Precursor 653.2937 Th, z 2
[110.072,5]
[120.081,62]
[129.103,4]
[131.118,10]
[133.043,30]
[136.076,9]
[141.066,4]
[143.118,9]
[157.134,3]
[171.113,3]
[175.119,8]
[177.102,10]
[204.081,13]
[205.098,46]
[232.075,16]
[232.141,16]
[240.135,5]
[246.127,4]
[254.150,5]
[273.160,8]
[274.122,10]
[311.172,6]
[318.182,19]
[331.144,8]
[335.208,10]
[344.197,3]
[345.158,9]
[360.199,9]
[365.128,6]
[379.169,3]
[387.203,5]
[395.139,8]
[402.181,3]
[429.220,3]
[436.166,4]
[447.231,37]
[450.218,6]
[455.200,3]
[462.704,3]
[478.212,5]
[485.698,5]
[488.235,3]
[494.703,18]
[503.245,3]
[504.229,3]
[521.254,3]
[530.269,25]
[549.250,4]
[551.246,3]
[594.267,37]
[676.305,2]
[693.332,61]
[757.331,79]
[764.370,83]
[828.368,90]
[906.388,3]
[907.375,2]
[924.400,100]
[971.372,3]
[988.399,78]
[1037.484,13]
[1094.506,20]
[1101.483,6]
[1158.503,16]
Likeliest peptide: FGLC[Carbamidomethyl]AYM[Oxidation]SQGR (high, 99%)
Theoretical neutral mass: 1304.5642 Da
Matched intensity: 91%
Cleavages seen: 10 of 10
Protein: Valine--tRNA ligase (VARS1, P26640)
Taxon: Homo sapiens
Ion assignments: imm(F) = 120.081, imm(C(cam)) = 133.043, imm(Y) = 136.076, int GL-CO = 143.118, int GL = 171.113, y1 = 175.119, a2 = 177.102, int C[Carbamidomethyl]A-CO = 204.081, b2 = 205.098, int C[Carbamidomethyl]A = 232.075, y2 = 232.141, int LC[Carbamidomethyl]-CO = 246.127, int LC[Carbamidomethyl] = 274.122, b3 = 318.182, int GLC[Carbamidomethyl] = 331.144, int LC[Carbamidomethyl]A = 345.158, y3 = 360.199, y6^2 = 379.169, int C[Carbamidomethyl]AY = 395.139, int GLC[Carbamidomethyl]A = 402.181, y4-H2O = 429.220, y4 = 447.231, a4 = 450.218, y8-CH4SO^2 = 462.704, b4 = 478.212, y8-H2O^2 = 485.698, y8^2 = 494.703, a5 = 521.254, y5-CH4SO = 530.269, b5 = 549.250, y9^2 = 551.246, y5 = 594.267, y6-CH4SO = 693.332, y6 = 757.331, y7-CH4SO = 764.370, y7 = 828.368, y8-CH4SO = 924.400, y8-NH3 = 971.372, y8 = 988.399, y9-CH4SO = 1037.484, y10-CH4SO = 1094.506, y9 = 1101.483, y10 = 1158.503

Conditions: This sample is of Homo sapiens origin. Sample conditions: strain: HEK293; material: cells; fraction: 07. Peptides were generated by digestion with trypsin. Ion dissociation was performed by HCD.